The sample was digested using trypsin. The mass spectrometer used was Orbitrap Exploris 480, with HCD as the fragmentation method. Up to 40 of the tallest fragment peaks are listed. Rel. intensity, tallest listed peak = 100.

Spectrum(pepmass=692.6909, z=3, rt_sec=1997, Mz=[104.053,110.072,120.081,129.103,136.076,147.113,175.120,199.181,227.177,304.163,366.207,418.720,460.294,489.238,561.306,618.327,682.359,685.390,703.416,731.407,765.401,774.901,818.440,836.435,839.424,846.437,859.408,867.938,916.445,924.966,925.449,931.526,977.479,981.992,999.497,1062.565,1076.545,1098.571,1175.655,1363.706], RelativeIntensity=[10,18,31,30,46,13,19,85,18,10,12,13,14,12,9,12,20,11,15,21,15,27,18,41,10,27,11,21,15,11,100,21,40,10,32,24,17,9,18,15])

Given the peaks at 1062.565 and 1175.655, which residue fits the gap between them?
The gap is 113.090, which matches leucine or isoleucine (L/I), residue mass 113.084.

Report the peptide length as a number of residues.
A total of 19 residues.

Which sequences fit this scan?
* LIN[Deamidated]GEGQGMLMLDKDLATR (prob. 99%)

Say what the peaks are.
{"104.053": "immonium M", "175.120": "y1", "199.181": "a2", "227.177": "b2", "460.294": "y4", "682.359": "y12++", "703.416": "y6", "774.901": "y14++", "818.440": "y7", "839.424": "y15++", "867.938": "y16++", "916.445": "y17-H2O++", "925.449": "y17++", "931.526": "y8", "981.992": "y18++", "1062.565": "y9", "1175.655": "y10", "1363.706": "y12"}

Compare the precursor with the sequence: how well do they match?
Against the calculated m/z of 692.6870, the error is +5.7 ppm.